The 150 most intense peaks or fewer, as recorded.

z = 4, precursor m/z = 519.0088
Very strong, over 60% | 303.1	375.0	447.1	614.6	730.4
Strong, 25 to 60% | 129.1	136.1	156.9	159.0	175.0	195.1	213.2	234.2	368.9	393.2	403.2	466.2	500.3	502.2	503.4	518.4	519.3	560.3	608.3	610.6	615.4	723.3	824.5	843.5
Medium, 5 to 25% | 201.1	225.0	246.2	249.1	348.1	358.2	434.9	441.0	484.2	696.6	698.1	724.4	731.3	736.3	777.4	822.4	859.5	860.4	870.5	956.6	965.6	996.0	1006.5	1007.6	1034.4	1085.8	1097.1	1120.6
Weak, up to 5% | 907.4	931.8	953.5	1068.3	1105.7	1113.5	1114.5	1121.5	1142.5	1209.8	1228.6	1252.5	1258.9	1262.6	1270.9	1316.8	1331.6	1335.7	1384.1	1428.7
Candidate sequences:
  AWHAWAVMNFEAVLHYK (99%)
Modified residues: none; Formula: C100H137N25O22S; Calculated monoisotopic mass: 2072.0091 Da; Precursor error: -1.4 ppm; Intensity explained: 30%; Bonds covered: 9 of 16; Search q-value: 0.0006; Source protein: Serine/threonine-protein kinase mTOR (Mtor, Q9JLN9); Protein positions: 1789-1805; Protein's organism: Mus musculus; Measured neutral mass: 2072.006 Da; Order taken from the database: A1-A4, W5-A6, A12-V13, H15-K17
Assignments: 447.1 = y3, 730.4 = y6, 723.3 = b6, 159.0 = immonium W, 608.3 = b10^2, 560.3 = y4, 129.1 = y1-18, 136.1 = immonium Y, 466.2 = b4, 859.5 = y7, 731.3 = y6 13C, 724.4 = b6 13C, 822.4 = b7, 860.4 = y7 13C, 1006.5 = y8, 1120.6 = y9, 1007.6 = y8 13C, 953.5 = b8, 1121.5 = y9 13C

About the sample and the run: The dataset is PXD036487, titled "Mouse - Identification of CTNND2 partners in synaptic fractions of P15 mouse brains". Source organism: Mus musculus. Brain subcellular fractionation gave CHAPS-solubilised synaptic membranes; co-IP used anti-CTNND2 or IgG cross-linked to protein G magnetic beads; on-bead trypsin/LysC digestion; C18 StageTip desalting; LC-MS/MS on an Orbitrap Fusion. Sample conditions: strain: Swiss; material: brain synaptic membrane fraction; time: postnatal day 15. Enzymatic digestion was performed using trypsin. The measurements used Orbitrap Fusion as the mass spectrometer and HCD for fragmentation. The fragment scans are low resolution (about ±0.5 m/z).